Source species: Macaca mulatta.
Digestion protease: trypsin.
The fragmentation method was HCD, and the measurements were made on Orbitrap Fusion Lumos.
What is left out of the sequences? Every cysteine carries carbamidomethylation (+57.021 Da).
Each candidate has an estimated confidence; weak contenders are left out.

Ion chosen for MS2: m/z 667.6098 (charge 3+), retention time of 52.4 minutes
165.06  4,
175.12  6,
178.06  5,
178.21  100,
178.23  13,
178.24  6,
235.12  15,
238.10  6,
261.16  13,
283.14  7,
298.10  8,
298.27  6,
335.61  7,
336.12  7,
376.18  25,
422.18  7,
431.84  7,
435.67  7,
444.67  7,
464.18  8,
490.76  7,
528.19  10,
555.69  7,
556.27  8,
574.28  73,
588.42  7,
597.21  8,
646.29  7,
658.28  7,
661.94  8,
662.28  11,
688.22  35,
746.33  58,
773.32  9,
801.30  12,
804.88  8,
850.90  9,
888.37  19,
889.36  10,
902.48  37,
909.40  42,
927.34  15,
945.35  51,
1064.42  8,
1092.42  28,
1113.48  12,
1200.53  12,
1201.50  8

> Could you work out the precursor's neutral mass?
1999.808 Da, i.e. (m/z − 1.00728) × 3.

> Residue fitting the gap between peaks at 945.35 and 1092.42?
The gap equals 147.07 and corresponds to phenylalanine (F), which has a residue mass of 147.07.

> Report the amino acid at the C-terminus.
K (lysine).

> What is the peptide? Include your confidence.
HCETCISGFYGDPTN(deam)GGK
How sure: high

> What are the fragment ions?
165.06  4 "?",
175.12  6 "?",
178.06  5 "?",
178.21  100 "?",
178.23  13 "?",
178.24  6 "?",
235.12  15 "?",
238.10  6 "?",
261.16  13 "y3",
283.14  7 "?",
298.10  8 "b2",
298.27  6 "?",
335.61  7 "b5-H2O(2+)",
336.12  7 "int YGD",
376.18  25 "y4",
422.18  7 "?",
431.84  7 "?",
435.67  7 "b7-H2O(2+)",
444.67  7 "b7(2+)",
464.18  8 "b8-H2O(2+)",
490.76  7 "?",
528.19  10 "b4",
555.69  7 "?",
556.27  8 "y6-H2O",
574.28  73 "y6",
588.42  7 "?",
597.21  8 "?",
646.29  7 "?",
658.28  7 "?",
661.94  8 "precursor-NH3(3+)",
662.28  11 "?",
688.22  35 "b5",
746.33  58 "y8",
773.32  9 "?",
801.30  12 "b6",
804.88  8 "?",
850.90  9 "?",
888.37  19 "?",
889.36  10 "?",
902.48  37 "?",
909.40  42 "y9",
927.34  15 "b8-H2O",
945.35  51 "b8",
1064.42  8 "?",
1092.42  28 "b9",
1113.48  12 "y11",
1200.53  12 "?",
1201.50  8 "?"

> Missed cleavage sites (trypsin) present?
Missed sites: 0.

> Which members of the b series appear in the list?
b2, b4, b5, b6, b7, b8 and b9.

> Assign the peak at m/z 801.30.
That's b6 at m/z 801.30, in other words the first 6 residues (HCETCI), charge 1+.